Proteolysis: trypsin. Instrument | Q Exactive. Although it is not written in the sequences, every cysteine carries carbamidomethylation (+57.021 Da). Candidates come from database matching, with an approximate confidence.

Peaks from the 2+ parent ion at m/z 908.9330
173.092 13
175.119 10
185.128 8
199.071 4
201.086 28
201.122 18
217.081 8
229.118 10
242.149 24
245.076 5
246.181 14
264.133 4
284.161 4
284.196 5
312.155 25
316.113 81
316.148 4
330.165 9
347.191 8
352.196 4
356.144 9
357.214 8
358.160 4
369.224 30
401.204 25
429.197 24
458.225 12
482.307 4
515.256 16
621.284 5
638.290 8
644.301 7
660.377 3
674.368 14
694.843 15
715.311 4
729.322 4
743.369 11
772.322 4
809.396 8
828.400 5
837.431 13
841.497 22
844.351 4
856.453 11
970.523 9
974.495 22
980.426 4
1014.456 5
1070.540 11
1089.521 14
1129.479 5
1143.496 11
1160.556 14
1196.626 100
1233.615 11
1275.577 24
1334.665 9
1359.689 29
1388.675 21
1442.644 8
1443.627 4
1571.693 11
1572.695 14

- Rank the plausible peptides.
    AEDILDADHYGLEEVK [99%]

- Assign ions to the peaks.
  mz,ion
173.09,a2
201.09,b2
246.18,y2
316.11,b3
357.21,y3-H2O
358.16,EDI internal
401.20,a4
429.20,b4
638.29,y11++
674.37,y6
694.84,y12++
837.43,y7
974.50,y8
980.43,b9
1089.52,y9
1143.50,b10
1160.56,y10
1275.58,y11
1388.68,y12
1442.64,b13
1571.69,b14
1572.70,b14 13C
Probable second peptide in the scan: DTLQYPEEPVYLPPR [z=2] - y1 175.12, b2 217.08, b3 330.17, y3 369.22, b4 458.23, y4 482.31, b5 621.28, y7 841.50, y10 1196.63, y11 1359.69